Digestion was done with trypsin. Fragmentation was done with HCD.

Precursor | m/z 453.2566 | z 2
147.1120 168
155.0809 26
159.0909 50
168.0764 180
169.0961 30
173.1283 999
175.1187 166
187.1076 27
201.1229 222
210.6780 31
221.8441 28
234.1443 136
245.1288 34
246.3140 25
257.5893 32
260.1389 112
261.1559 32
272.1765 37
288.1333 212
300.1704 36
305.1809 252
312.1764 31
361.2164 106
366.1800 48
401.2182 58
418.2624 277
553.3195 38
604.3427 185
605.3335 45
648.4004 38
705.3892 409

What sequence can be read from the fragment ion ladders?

Precursor: m/z 453.2566; charge: 2+; neutral mass: 904.499 Da.

y series, C-terminal residue first, counted from water plus a proton (19.018):
y1 147.1120: +128.0942 = K
y2 234.1443: +87.0323 = S
y3 305.1809: +71.0366 = A
y4 418.2624: +113.0815 = L/I
y5 604.3427: +186.0803 = W
y6 705.3892: +101.0465 = T
The last y ion falls 200.12 short of MH+, which corresponds to a gap (could be L/I + S, or T + V, in either order)

Combined: {200.12}TWLASK. These steps give only the mass of each gap. L stands for leucine or isoleucine, which have the same mass.

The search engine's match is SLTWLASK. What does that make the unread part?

SL accounts for the 200.12 gap (calc. 200.116).
Its calculated mass is 904.502 Da, and the precursor gives 904.499.

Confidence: 99%
Annotated peaks: y1 147.1120, W immonium 159.0909, a2 173.1283, b2 201.1229, y2 234.1443, int(TW-CO) 260.1389, int(WL-CO) 272.1765, int(TW) 288.1333, int(WL) 300.1704, y3 305.1809, int(LTW) 401.2182, y4 418.2624, y5 604.3427, y6 705.3892